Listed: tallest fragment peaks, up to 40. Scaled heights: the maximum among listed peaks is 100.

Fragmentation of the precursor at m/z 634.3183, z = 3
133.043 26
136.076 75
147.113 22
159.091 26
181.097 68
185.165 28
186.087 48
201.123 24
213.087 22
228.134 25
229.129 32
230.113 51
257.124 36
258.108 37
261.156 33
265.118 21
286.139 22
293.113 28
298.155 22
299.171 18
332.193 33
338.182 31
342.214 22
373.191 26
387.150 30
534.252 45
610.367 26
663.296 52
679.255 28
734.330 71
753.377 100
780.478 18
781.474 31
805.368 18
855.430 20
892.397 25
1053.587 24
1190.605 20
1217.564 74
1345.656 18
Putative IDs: {"AGGALWKPVESAAESDAGGK": 0.99}
Mods: none
Theoretical neutral mass: 1899.9327 Da
Share of listed intensity explained: 44%
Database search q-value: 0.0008
Measured neutral mass: 1899.933 Da
Order not shown by the fragments: A1-G3, L5-W6, P8-E10, S15-D16
Labelled peaks:
mz,ion
1217.564,y13
734.330,y8
663.296,y7
230.113,SAA internal
186.087,b3
534.252,y6
257.124,b4
261.156,y3
332.193,y4
229.129,a4
159.091,immonium W
892.397,y10
147.113,y1
805.368,y9
1345.656,y14
299.171,GGAL internal

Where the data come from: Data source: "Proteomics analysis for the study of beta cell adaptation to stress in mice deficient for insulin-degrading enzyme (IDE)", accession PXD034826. Sample species: Mus musculus. Sample conditions: strain: NOD; material: pancreatic islets. Protease for the digest: trypsin. Run on timsTOF. Where isotope peaks gave a fragment's charge, it was converted to its singly charged m/z.